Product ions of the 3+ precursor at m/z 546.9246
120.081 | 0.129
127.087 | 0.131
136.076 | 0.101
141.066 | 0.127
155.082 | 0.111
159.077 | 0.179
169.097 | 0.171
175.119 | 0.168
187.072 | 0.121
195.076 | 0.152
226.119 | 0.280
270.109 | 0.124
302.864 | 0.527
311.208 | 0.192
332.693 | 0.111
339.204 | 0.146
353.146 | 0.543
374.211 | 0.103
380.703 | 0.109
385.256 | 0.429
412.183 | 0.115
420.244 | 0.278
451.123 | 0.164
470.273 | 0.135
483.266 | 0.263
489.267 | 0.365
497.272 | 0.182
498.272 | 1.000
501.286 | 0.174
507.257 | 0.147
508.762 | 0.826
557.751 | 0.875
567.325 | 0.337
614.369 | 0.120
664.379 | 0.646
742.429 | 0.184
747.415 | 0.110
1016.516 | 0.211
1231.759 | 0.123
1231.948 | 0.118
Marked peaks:
159.077  a2
175.119  y1
187.072  b2
226.119  internal-GPA
270.109  internal-PGD
332.693  y6++
339.204  internal-GPAI
374.211  y7-H3PO4++
412.183  b5
451.123  internal-PGDT[Phospho]
470.273  y4
507.257  b6-H2O
508.762  y10-H3PO4++
557.751  y10++
567.325  y5
664.379  y6
747.415  y7-H3PO4
1016.516  y10-H3PO4
Peptide call: GEGPAIPGDT[Phospho]PPPTPR - 0.99
Mods: phosphorylation on T10 | Theoretical neutral mass: 1637.7451 Da | Explained intensity: 46% | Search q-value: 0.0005 | Source protein: Liprin-alpha-3 (PPFIA3, O75145) | Protein positions: 705-720 | Species: Homo sapiens | Order not fixed by the main ion series: G1-E2, G3-A5, P7-T10, P13-P15

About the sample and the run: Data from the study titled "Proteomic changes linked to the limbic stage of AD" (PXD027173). Origin (species): Homo sapiens. Experimental condition: material: brain tissue, entorhinal cortex; clinical group: Alzheimer's disease (Braak stage III-IV); extract: Fe(III)-IMAC phosphopeptide enrichment. The digest was prepared with trypsin. Instrument: Q Exactive HF, HCD.